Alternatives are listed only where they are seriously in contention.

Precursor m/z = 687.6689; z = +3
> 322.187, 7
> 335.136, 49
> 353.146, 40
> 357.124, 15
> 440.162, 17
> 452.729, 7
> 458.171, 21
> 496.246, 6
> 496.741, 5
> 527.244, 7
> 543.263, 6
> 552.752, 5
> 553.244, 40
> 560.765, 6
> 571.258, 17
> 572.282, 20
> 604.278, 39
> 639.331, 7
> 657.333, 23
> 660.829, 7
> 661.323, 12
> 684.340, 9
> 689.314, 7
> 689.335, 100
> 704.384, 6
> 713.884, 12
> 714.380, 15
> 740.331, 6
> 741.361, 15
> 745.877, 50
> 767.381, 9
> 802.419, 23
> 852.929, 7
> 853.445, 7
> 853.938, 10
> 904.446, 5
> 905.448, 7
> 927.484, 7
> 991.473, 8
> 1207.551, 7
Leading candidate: [-17.0265]-QAC[+71.0371]TLLGISESHQM[+15.9949]GIFR (confidence 99%)
PTMs: cyclisation to pyroglutamate on the N-terminus, propionamide on C3 and oxidation on M14 | Theoretical neutral mass: 2059.9819 Da | Explained intensity: 72% | Cleavages seen: 12 of 17 | Source protein: Unconventional myosin-Va (MYO5A, Q9Y4I1) | Residues: 310-327 | Order taken from the database: Q1-C3, M14-I16, F17-R18
Fragment annotation: y(2) at 322.19 | b(3) at 357.12 | b(4)-H2O at 440.16 | y(7)++ at 452.73 | b(4) at 458.17 | y(8)++ at 496.25 | a(5) at 543.26 | b(5)-H2O at 553.24 | y(9)++ at 560.77 | b(5) at 571.26 | y(10)-CH4SO++ at 572.28 | y(10)++ at 604.28 | y(5) at 639.33 | y(12)-CH4SO++ at 657.33 | y(11)++ at 660.83 | b(6) at 684.34 | y(12)++ at 689.34 | b(7) at 741.36 | y(13)++ at 745.88 | y(6) at 767.38 | y(14)++ at 802.42 | y(15)++ at 852.93 | y(7) at 904.45 | y(8)-CH4SO at 927.48 | y(8) at 991.47 | y(10) at 1207.55

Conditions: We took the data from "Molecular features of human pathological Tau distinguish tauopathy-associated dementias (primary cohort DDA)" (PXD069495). Sample: Homo sapiens. Digestion: trypsin. Instrument used: timsTOF Pro.